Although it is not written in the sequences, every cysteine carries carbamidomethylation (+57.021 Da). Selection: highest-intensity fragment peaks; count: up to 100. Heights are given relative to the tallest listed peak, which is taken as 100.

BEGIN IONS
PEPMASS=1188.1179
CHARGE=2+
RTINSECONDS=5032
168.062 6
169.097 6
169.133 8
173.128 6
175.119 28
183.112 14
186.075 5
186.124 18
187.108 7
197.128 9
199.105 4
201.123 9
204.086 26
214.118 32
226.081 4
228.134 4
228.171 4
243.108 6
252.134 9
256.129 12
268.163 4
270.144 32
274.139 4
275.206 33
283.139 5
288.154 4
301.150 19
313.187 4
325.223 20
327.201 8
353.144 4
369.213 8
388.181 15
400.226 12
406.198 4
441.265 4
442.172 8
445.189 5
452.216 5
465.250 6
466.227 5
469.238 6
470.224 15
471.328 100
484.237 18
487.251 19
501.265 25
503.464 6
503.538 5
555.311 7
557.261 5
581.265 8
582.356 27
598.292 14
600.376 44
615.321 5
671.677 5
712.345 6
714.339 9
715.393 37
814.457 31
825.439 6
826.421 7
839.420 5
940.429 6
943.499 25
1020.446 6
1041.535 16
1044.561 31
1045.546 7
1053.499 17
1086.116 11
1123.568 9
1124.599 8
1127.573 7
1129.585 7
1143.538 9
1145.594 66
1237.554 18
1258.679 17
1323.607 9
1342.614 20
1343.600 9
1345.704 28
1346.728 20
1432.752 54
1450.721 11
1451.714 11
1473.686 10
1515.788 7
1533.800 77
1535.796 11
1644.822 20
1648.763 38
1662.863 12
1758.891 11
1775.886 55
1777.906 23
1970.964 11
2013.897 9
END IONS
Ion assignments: y(4) 471.328, y(14) 1533.800, y(10) 1145.594, b(17) 1775.886, b(14) 1432.752, y(5) 600.376, y(6) 715.393, y(2) 275.206, int. VN 214.118, b(3)-H2O 270.144, y(9) 1044.561, y(7) 814.457, y(12) 1345.704, y(5)-H2O 582.356, b(5) 501.265, b(9) 943.499, y(15)-NH3 1644.822, int. PVK 325.223, int. SVN 301.150, b(5)-NH3 484.237, int. VN-CO 186.124, y(11) 1258.679, int. SSVN 388.181, b(2)-H2O 183.112, int. SSV-H2O 256.129, y(18)-H2O 1970.964, y(16)-NH3 1758.891, int. PV 197.128, b(2) 201.123, b(4)-H2O 369.213, int. PV-CO 169.133, int. SV 187.108, y(10)-H2O 1127.573, y(14)-H2O 1515.788, a(2) 173.128, int. NQ 243.108, int. SV-H2O 169.097, int. SVN-H2O 283.139, int. TEVD 445.189, int. VNV 313.187, b(3) 288.154, int. SSV 274.139, int. VK 228.171
Rank 1: ISSVNVNQTSSLTTEVDEPVKK
Confidence: 0.99
PTMs: none; Chemical formula: C100H171N27O39; Precursor error: -0.6 ppm; Share of listed intensity explained: 63%; Cleavages seen: 15 of 21; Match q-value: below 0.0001; Order not shown by the fragments: I1-S2, V4-N5, V6-Q8, P19-V20

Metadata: The material is from Schistosoma mansoni. Sample conditions: material: male posterior third (back end); time: adult, 45 days after mouse infection; sex: male. Cleavage enzyme: trypsin.